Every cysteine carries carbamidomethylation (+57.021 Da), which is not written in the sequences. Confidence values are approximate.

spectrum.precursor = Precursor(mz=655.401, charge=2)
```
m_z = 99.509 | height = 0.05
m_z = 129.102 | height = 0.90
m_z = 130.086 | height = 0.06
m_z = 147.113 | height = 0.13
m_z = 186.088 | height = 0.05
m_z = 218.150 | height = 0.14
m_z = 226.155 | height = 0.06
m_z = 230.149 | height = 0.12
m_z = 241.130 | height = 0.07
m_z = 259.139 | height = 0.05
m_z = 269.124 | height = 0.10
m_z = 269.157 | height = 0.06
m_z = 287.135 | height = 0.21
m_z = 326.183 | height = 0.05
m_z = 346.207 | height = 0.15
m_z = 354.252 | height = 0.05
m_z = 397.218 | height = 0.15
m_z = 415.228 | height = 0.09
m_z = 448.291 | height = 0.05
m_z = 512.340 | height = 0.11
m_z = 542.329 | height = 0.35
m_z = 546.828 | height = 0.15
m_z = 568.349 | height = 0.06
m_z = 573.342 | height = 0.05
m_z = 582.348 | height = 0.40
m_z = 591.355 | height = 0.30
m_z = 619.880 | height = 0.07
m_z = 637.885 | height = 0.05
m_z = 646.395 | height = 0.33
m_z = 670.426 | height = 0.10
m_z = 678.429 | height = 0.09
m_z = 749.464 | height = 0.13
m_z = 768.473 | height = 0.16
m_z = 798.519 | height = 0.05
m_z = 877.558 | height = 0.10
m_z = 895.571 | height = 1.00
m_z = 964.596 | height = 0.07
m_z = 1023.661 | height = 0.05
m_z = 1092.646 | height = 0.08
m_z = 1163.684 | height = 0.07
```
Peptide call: AGGTKPKKPVGAAK
Confidence: 99%
Chemical formula: C58H104N18O16
Calculated monoisotopic mass: 1308.7878 Da
Matched intensity: 85%
Protein: Histone H1.2 (H1-2, P16403)
Order taken from the database: P9-V10, G11-A12
Assigned peaks:
- y1, 147.113
- y2, 218.150
- y4, 346.207
- y6, 542.329
- y7, 670.426
- y8, 798.519
- y9, 895.571
- y9^2, 448.291
- y10, 1023.661
- y10^2, 512.340
- y13^2, 619.880
- b3, 186.088
- b4, 287.135
- b5, 415.228
- b8, 768.473
- b10, 964.596
- b12, 1092.646
- b12^2, 546.828
- b13, 1163.684
- b13^2, 582.348
- y1-H2O, 129.102
- y1-NH3, 130.086
- b4-H2O, 269.124
- b5-H2O, 397.218
- b13-H2O^2, 573.342
- a4, 259.139
- p-H2O^2, 646.395
- KP internal, 226.155
- TK internal, 230.149
- KPK internal, 354.252

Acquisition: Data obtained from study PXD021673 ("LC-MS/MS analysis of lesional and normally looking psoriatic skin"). Sample: Homo sapiens. The sample: material: healthy skin; clinical group: healthy volunteer. The protease here was trypsin. Mass spectrometer Q Exactive, fragmentation HCD.